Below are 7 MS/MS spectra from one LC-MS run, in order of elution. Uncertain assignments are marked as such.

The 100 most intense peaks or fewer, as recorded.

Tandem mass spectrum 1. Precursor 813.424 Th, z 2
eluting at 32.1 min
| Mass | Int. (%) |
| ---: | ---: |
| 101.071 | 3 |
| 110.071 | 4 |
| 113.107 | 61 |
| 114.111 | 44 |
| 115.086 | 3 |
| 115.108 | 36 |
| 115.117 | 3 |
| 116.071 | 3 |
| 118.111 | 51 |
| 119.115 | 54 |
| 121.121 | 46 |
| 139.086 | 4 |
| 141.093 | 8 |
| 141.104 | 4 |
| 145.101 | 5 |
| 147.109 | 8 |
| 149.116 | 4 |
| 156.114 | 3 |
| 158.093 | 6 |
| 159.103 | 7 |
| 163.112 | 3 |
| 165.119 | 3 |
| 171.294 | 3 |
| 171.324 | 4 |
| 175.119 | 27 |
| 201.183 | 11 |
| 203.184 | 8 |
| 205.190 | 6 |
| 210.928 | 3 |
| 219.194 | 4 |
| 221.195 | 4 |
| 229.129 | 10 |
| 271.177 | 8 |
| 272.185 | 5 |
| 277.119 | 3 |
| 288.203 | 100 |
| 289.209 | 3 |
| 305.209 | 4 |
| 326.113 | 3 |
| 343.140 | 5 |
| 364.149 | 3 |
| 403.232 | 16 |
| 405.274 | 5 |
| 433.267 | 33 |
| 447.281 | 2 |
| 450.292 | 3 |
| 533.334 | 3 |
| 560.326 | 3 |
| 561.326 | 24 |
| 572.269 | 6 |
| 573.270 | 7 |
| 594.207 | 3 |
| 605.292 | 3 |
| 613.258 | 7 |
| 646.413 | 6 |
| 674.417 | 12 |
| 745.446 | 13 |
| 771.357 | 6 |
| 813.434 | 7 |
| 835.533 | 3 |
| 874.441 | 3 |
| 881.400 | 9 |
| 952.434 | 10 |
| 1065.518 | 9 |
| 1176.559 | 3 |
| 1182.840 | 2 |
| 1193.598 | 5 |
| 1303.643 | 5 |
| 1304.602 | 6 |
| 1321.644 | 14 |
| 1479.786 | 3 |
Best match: (itraq8)-QQLAP(ox)YSDDLR (prob. 75%); other (prob. 25%)
Annotation: Q immonium at 101.071; tag reporter at 113.107; tag reporter at 114.111; tag reporter at 115.108; tag reporter at 115.117; tag reporter at 118.111; tag reporter at 119.115; tag reporter at 121.121; y1-NH3 at 158.093; y1 at 175.119; y2-NH3 at 271.177; int P(ox)Y at 277.119; y2 at 288.203; y2 M+1 at 289.209; int P(ox)YS at 364.149; y3 at 403.232; a1 at 405.274; b1 at 433.267; a2 at 533.334; b2 at 561.326; int P(ox)YSDD at 594.207; y5 at 605.292; a3 at 646.413; b3 at 674.417; b4 at 745.446; y7 at 881.400; y8 at 952.434; y9 at 1065.518; y10-NH3 at 1176.559; y10 at 1193.598; b9-NH3 at 1321.644

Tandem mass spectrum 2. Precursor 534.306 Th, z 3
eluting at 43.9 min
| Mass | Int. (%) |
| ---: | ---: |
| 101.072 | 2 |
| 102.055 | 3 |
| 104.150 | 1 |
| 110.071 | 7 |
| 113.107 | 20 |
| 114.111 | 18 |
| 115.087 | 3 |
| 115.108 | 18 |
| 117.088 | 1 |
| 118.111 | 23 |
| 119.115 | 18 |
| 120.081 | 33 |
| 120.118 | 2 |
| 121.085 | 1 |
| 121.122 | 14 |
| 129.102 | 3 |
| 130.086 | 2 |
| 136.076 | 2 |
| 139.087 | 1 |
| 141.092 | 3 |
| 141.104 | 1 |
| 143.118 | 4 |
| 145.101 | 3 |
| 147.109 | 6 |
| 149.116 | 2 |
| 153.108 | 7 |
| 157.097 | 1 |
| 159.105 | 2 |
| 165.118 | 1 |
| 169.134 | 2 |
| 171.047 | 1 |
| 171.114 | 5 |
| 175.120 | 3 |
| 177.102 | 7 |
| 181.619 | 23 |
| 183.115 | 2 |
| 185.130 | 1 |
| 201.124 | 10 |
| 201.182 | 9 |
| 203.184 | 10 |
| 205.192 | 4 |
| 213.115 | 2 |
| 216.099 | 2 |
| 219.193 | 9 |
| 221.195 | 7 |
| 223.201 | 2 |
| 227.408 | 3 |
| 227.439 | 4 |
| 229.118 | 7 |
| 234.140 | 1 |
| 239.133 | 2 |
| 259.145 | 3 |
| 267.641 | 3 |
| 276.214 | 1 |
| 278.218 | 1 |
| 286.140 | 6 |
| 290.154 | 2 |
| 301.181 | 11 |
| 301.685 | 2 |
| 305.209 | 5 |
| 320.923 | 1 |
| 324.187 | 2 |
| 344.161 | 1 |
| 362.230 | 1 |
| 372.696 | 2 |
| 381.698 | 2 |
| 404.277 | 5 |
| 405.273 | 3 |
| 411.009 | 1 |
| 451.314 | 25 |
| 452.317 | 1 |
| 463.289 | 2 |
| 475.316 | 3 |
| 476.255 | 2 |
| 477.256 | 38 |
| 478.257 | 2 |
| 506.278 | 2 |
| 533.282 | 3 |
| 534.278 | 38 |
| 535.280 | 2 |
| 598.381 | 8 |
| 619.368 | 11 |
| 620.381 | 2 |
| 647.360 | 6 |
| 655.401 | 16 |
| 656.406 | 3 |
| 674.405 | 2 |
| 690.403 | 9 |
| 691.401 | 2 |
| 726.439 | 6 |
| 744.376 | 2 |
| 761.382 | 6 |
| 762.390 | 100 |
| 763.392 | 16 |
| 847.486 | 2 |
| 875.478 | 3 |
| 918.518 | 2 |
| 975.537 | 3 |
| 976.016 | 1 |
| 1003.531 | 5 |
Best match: (itraq8)-D(cam)GIDLAGFK(itraq8) (prob. 75%); other (prob. 25%)
Annotation: tag reporter at 113.107; tag reporter at 114.111; tag reporter at 115.108; tag reporter at 118.111; tag reporter at 119.115; tag reporter at 120.118; tag reporter at 121.122; int ID at 229.118; int GID at 286.140; cleaved tag at 305.209; y1 at 451.314; y1 M+1 at 452.317; b1 at 477.256; b1 M+1 at 478.257; a2 at 506.278; y2 at 598.381; a3 at 619.368; b3 at 647.360; y3 at 655.401; y3 M+1 at 656.406; y4 at 726.439; b4-H2O at 744.376; b4 at 762.390; b4 M+1 at 763.392; b5 at 875.478; a7 at 975.537; b7 at 1003.531

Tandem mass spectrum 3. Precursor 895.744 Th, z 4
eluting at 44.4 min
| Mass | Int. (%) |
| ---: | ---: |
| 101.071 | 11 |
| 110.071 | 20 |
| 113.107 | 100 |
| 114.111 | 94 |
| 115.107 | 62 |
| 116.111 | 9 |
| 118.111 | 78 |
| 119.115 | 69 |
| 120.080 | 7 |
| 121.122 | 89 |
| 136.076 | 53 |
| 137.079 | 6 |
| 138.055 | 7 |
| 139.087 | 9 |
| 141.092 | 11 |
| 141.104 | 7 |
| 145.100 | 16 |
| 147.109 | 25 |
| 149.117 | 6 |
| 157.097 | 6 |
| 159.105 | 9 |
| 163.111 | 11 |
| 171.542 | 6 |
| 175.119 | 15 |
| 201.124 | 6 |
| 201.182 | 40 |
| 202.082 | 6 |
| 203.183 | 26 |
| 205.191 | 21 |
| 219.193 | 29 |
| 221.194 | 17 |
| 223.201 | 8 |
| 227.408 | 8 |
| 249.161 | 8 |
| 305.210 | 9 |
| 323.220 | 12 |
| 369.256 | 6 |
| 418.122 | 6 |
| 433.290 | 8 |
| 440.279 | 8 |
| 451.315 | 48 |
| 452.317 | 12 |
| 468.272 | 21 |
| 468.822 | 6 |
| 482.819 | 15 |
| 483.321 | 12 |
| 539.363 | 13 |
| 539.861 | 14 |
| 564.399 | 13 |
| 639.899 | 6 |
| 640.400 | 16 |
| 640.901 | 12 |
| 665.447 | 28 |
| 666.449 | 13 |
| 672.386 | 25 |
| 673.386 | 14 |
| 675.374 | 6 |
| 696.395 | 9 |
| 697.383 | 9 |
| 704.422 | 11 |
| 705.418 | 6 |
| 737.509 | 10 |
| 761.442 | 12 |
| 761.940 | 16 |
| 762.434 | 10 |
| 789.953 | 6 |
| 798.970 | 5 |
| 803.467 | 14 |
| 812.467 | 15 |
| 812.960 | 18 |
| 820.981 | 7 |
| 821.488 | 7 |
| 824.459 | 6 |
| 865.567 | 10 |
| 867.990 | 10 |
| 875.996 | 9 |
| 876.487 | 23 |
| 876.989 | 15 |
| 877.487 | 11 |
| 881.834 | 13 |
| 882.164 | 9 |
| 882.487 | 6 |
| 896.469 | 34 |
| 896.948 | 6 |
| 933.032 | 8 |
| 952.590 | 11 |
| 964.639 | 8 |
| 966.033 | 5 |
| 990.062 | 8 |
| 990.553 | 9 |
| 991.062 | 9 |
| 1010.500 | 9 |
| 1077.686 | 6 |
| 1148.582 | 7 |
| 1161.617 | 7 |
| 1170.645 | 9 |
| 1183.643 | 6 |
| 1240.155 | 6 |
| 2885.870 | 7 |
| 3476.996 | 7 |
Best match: (itraq8)-K(itraq8)QVLSNEN(deam)TQLNSNNGYLSTVTIK(itraq8) selected as M+1 (prob. 80%); (itraq8)-K(itraq8)QVLSNENTQ(deam)LNSNNGYLSTVTIK(itraq8) selected as M+1 (prob. 5%); other (prob. 15%)
Annotation, assuming the first: Q immonium at 101.071; tag reporter at 113.107; tag reporter at 114.111; tag reporter at 115.107; tag reporter at 116.111; tag reporter at 118.111; tag reporter at 119.115; tag reporter at 121.122; Y immonium at 136.076; Y immonium M+1 at 137.079; cleaved tag at 305.210; b1^2+ at 369.256; b2^2+ at 433.290; y1 at 451.315; y1 M+1 at 452.317; b3^2+ at 482.819; b3^2+ M+1 at 483.321; b4^2+ at 539.363; b4^2+ M+1 at 539.861; y2 at 564.399; b6^2+ at 639.899; b6^2+ M+1 at 640.400; b6^2+ M+2 at 640.901; y3 at 665.447; y3 M+1 at 666.449; b7^2+ at 704.422; b1 at 737.509; b8^2+ at 761.940; b9-H2O^2+ at 803.467; b9^2+ at 812.467; b2 at 865.567; b10-NH3^2+ at 867.990; b10^2+ at 876.487; b10^2+ M+1 at 876.989; b10^2+ M+2 at 877.487; b11^2+ at 933.032; y6 at 952.590; b3 at 964.639; b12^2+ at 990.062

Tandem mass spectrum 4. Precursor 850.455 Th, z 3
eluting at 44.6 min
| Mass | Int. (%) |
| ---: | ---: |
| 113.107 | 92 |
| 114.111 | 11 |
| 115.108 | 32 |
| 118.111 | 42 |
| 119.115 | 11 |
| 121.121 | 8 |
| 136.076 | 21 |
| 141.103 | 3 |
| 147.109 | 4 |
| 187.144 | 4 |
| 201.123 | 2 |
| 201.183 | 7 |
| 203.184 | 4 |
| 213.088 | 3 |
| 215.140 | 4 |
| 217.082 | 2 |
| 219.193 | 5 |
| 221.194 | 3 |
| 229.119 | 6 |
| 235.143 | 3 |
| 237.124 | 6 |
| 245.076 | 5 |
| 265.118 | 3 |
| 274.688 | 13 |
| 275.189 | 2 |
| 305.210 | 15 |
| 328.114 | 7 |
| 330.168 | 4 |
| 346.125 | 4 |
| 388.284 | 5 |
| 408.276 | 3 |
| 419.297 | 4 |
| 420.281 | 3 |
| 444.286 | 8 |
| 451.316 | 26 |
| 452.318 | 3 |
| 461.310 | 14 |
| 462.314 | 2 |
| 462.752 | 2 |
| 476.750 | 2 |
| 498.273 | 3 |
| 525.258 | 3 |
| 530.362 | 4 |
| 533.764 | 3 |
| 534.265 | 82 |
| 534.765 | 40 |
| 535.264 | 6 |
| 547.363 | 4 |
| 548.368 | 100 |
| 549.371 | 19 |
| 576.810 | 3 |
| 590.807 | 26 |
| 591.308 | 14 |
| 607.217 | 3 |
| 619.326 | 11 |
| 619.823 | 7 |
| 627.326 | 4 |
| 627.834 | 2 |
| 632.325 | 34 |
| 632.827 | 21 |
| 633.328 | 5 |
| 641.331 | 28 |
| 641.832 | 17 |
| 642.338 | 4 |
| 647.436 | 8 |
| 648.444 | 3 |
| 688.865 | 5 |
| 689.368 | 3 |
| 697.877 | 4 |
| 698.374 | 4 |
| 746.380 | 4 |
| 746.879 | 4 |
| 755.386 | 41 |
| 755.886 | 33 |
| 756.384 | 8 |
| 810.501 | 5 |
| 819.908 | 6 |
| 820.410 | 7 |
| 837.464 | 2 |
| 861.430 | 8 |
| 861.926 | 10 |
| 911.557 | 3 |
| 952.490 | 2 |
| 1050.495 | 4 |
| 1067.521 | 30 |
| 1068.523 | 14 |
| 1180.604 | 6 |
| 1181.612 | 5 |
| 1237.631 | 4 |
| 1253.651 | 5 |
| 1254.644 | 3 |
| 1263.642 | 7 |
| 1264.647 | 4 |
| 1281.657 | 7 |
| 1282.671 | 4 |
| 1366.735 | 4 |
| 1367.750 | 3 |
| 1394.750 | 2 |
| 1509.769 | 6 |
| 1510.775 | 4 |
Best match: (itraq8)-RPC(cam)FSDLTLDETYVPK(itraq8) (prob. 99%)
Cleavages seen: 12 of 15
Annotation: tag reporter at 113.107; tag reporter at 114.111; tag reporter at 115.108; tag reporter at 118.111; tag reporter at 119.115; tag reporter at 121.121; Y immonium at 136.076; int LT-CO at 187.144; int DL-CO at 201.123; int LT at 215.140; int DE-CO at 217.082; int DL at 229.119; int TY-CO at 237.124; int DE at 245.076; int TY at 265.118; y2^2+ at 274.688; y2^2+ M+1 at 275.189; cleaved tag at 305.210; int DET-H2O at 328.114; int DET at 346.125; y1 at 451.316; y1 M+1 at 452.318; b1 at 461.310; b1 M+1 at 462.314; b5^2+ at 476.750; b6-H2O^2+ at 525.258; a2 at 530.362; b6^2+ at 534.265; b6^2+ M+1 at 534.765; b6^2+ M+2 at 535.264; y2 at 548.368; y2 M+1 at 549.371; b7^2+ at 590.807; b7^2+ M+1 at 591.308; int PC(cam)FSD at 607.217; b8-H2O^2+ at 632.325; b8-H2O^2+ M+1 at 632.827; b8-H2O^2+ M+2 at 633.328; b8^2+ at 641.331; b8^2+ M+1 at 641.832; b8^2+ M+2 at 642.338; y3 at 647.436; y3 M+1 at 648.444; b9-H2O^2+ at 688.865; b9-H2O^2+ M+1 at 689.368; b9^2+ at 697.877; b9^2+ M+1 at 698.374; b10-H2O^2+ at 746.380; b10-H2O^2+ M+1 at 746.879; b10^2+ at 755.386; b10^2+ M+1 at 755.886; b10^2+ M+2 at 756.384; y4 at 810.501; b11^2+ at 819.908; b11^2+ M+1 at 820.410; b12-H2O^2+ at 861.430; b12-NH3^2+ at 861.926; y5 at 911.557; b5 at 952.490; b6-NH3 at 1050.495; b6 at 1067.521; b6 M+1 at 1068.523; b7 at 1180.604; b7 M+1 at 1181.612; a8 at 1253.651; a8 M+1 at 1254.644; b8-H2O at 1263.642; b8-H2O M+1 at 1264.647; b8 at 1281.657; b8 M+1 at 1282.671; a9 at 1366.735; a9 M+1 at 1367.750; b9 at 1394.750; b10 at 1509.769; b10 M+1 at 1510.775

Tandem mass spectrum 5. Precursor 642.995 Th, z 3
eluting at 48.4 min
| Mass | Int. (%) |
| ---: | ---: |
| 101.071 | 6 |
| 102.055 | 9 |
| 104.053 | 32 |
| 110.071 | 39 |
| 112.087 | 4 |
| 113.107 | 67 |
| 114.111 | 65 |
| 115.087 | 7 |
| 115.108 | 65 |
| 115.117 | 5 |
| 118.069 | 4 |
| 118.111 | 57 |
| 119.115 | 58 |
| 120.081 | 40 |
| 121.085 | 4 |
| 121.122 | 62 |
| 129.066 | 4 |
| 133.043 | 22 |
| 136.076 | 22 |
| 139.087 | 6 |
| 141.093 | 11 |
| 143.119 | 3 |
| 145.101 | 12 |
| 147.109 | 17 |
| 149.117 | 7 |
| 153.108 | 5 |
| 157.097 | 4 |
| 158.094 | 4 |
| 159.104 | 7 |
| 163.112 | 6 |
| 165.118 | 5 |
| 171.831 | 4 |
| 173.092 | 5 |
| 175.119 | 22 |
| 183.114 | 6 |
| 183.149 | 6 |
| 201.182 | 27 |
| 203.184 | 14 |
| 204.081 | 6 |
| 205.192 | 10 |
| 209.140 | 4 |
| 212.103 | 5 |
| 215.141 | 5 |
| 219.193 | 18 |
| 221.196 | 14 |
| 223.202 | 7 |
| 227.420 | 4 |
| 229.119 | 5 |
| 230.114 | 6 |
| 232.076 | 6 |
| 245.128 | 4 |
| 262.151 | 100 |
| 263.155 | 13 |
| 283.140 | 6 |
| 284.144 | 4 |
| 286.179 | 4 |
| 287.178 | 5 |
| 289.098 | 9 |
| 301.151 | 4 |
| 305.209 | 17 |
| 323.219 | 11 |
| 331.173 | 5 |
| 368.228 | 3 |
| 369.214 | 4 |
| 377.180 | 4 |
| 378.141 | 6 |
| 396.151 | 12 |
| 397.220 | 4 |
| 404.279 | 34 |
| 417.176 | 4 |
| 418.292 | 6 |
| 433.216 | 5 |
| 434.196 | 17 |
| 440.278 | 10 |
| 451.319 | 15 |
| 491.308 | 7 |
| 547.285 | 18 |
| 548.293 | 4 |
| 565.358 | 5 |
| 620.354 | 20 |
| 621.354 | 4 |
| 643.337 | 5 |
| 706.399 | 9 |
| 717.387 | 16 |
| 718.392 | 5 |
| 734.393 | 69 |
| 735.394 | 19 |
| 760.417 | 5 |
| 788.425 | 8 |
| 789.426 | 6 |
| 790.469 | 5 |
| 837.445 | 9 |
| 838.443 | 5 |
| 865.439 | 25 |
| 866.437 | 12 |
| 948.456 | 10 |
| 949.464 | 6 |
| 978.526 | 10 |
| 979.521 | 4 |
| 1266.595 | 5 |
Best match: (itraq8)-VSENMLC(cam)AGILGN(deam)SR selected as M+1 (prob. 90%)
Cleavages seen: 14 of 14
Annotation: int AG-CO at 101.071; E immonium at 102.055; M immonium at 104.053; R-NH3 immonium at 112.087; tag reporter at 113.107; tag reporter at 114.111; tag reporter at 115.108; tag reporter at 115.117; tag reporter at 118.111; tag reporter at 119.115; tag reporter at 121.122; int AG at 129.066; C(cam) immonium at 133.043; y1-NH3 at 158.094; y1 at 175.119; int C(cam)A-CO at 204.081; int C(cam)A at 232.076; y2-NH3 at 245.128; y2 at 262.151; y2 M+1 at 263.155; int C(cam)AG at 289.098; y3 at 377.180; b1 at 404.279; y4-NH3 at 417.176; y4 at 434.196; b2 at 491.308; y5 at 547.285; y5 M+1 at 548.293; b3 at 620.354; b3 M+1 at 621.354; a4 at 706.399; y7 at 717.387; y7 M+1 at 718.392; b4 at 734.393; b4 M+1 at 735.394; y8 at 788.425; y8 M+1 at 789.426; a5 at 837.445; a5 M+1 at 838.443; b5 at 865.439; b5 M+1 at 866.437; y9 at 948.456; y9 M+1 at 949.464; b6 at 978.526; b6 M+1 at 979.521; b9 at 1266.595

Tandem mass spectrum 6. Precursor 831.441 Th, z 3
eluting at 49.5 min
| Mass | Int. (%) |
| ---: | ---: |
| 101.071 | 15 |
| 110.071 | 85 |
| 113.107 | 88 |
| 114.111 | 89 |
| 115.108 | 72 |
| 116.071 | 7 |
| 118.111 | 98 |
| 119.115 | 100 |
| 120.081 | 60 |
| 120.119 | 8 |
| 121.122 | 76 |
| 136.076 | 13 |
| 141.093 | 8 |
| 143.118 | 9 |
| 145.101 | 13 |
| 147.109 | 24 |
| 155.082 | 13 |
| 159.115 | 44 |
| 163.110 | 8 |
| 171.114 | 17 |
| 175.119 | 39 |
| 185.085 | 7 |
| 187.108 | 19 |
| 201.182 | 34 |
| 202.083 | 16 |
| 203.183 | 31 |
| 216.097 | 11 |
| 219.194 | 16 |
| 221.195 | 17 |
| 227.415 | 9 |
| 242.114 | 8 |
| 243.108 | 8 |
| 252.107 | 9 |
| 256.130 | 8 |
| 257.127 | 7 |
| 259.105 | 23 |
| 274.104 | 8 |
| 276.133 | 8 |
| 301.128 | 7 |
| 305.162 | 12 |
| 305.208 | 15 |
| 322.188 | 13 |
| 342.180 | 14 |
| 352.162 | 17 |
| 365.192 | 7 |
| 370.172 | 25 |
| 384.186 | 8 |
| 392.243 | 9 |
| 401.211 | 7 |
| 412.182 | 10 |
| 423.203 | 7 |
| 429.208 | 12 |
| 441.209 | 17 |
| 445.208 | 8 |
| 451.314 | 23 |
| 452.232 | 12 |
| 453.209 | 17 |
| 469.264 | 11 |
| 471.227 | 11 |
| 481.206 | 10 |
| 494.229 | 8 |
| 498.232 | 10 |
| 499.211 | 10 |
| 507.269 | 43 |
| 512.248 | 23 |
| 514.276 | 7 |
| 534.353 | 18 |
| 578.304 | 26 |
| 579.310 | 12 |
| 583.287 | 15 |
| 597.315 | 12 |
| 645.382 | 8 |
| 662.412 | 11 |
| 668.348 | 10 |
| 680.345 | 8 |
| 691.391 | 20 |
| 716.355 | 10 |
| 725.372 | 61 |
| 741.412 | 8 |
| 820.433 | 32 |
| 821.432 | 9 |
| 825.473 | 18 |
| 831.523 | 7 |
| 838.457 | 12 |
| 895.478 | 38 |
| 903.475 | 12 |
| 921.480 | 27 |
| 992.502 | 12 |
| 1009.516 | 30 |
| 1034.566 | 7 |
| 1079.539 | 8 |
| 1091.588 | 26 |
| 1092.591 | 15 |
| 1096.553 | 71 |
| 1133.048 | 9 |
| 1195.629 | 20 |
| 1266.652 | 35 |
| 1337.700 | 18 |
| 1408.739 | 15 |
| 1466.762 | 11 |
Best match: (itraq8)-SDALETLGFLNHYQM(ox)K(itraq8) selected as M+1 (prob. 90%); (itraq8)-SDALETLGFLN(deam)HYQM(ox)K(itraq8) (prob. 10%)
Cleavages seen: 9 of 15
Annotation, assuming the first: Q immonium at 101.071; H immonium at 110.071; tag reporter at 113.107; tag reporter at 114.111; tag reporter at 115.108; tag reporter at 118.111; tag reporter at 119.115; tag reporter at 120.119; tag reporter at 121.122; Y immonium at 136.076; int LNH at 365.192; b1 at 392.243; y1 at 451.314; b2 at 507.269; y2-CH4SO at 534.353; b3 at 578.304; b3 M+1 at 579.310; y3-CH4SO at 662.412; b4 at 691.391; b5 at 820.433; b5 M+1 at 821.432; y4-CH4SO at 825.473; b6-H2O at 903.475; b6 at 921.480; b7 at 1034.566; b8 at 1091.588; b8 M+1 at 1092.591

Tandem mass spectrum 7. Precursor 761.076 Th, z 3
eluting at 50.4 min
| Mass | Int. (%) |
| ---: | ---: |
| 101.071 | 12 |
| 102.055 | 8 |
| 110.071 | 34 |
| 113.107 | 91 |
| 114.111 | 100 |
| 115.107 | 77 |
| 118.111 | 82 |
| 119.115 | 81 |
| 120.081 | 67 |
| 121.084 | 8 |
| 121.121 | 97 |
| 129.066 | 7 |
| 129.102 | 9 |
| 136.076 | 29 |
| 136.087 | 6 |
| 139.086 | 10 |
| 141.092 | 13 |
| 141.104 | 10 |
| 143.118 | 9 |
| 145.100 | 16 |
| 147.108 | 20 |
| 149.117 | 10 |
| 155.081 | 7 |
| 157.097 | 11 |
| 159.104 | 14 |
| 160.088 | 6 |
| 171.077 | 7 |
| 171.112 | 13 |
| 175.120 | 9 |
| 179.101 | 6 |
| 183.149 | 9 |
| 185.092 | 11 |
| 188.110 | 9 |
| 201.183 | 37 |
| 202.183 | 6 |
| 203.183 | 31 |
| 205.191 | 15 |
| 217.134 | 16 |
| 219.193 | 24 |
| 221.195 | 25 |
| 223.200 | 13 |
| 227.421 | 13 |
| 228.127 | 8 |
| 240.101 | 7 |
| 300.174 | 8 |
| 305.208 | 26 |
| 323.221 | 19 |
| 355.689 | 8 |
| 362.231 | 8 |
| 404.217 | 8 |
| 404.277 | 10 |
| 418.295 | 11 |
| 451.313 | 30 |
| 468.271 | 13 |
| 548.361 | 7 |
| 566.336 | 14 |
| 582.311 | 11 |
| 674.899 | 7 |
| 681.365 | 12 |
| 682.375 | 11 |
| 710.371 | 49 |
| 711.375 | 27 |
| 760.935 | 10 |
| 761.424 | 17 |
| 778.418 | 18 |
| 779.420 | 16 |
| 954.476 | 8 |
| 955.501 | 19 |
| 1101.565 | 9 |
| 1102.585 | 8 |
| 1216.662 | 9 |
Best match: (itraq8)-YNQPFFVTSLPDDK(itraq8) selected as M+2 (prob. 99%)
Cleavages seen: 8 of 13
Annotation: Q immonium at 101.071; tag reporter at 113.107; tag reporter at 114.111; tag reporter at 115.107; tag reporter at 118.111; tag reporter at 119.115; tag reporter at 121.121; Y immonium at 136.076; cleaved tag at 305.208; y1 at 451.313; b1 at 468.271; y2 at 566.336; b2 at 582.311; y3 at 681.365; y3 M+1 at 682.375; b3 at 710.371; b3 M+1 at 711.375; y4 at 778.418; y4 M+1 at 779.420; b6 at 1101.565

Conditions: The sample originates from Capra hircus. For digestion, trypsin was used. Spectra from Q Exactive HF.